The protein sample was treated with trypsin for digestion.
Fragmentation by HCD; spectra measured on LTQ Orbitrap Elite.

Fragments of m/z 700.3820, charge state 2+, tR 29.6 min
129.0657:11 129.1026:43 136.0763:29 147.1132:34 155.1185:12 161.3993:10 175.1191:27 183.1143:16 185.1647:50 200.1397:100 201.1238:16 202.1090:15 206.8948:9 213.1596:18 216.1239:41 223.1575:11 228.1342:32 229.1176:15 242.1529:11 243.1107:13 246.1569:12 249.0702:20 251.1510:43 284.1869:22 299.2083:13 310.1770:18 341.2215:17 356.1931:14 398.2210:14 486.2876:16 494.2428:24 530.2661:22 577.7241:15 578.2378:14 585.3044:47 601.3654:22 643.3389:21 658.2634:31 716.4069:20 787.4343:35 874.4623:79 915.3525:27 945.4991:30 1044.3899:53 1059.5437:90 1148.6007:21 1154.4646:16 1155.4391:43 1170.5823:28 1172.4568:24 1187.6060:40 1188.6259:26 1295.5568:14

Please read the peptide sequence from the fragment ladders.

With m/z 700.3820 and charge 2+, the precursor has a neutral mass of 1398.749 Da.

y ladder, starting at 19.018 for water plus a proton, read from the C-terminus:
y1 175.1191: +156.1013 = R
y2 246.1569: +71.0378 = A
y ion 601.3654: +355.2085 = a gap that this step does not resolve
y ion 716.4069: +115.0415 = D
y ion 787.4343: +71.0274 = A
y ion 874.4623: +87.0280 = S
y ion 945.4991: +71.0368 = A
y ion 1059.5437: +114.0446 = N
y ion 1187.6060: +128.0623 = Q
Going from the last y ion to the whole peptide (MH+): 212.15 = a gap (could be L/I + V, in either order)

In the b series, reading runs from the N-terminus and begins at a proton (1.007):
b2 213.1596: +212.1523 = a gap (could be L/I + V, in either order)
b3 341.2215: +128.0619 = Q

Putting the steps together: [212.1523 Da]QNASAD[355.2085 Da]AR. This is not a full sequence.

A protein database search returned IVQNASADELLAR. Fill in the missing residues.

212.1523 = IV (calculated 212.152)
355.2085 = ELL (calculated 355.211)
The peptide's calculated mass is 1398.747 Da.

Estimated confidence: 99%
Fragment ions: [(175.1191, "y1+"), (185.1647, "a2+"), (213.1596, "b2+"), (246.1569, "y2+"), (341.2215, "b3+"), (530.2661, "y10++"), (585.3044, "y11-H2O++"), (601.3654, "y5+"), (716.4069, "y6+"), (787.4343, "y7+"), (874.4623, "y8+"), (945.4991, "y9+"), (1059.5437, "y10+"), (1170.5823, "y11-NH3+"), (1187.6060, "y11+")]